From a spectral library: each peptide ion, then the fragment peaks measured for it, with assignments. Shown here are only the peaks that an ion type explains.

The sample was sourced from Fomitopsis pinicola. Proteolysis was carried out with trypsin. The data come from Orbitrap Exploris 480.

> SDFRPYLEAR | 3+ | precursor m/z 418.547
120.081 27 immonium F
136.076 28 immonium Y
175.071 25 a2
175.119 30 y1
203.067 16 b2
246.156 45 y2
375.200 25 y3
526.289 100 y8^2
583.802 28 y9^2
748.400 40 y6
Estimated probability: 99%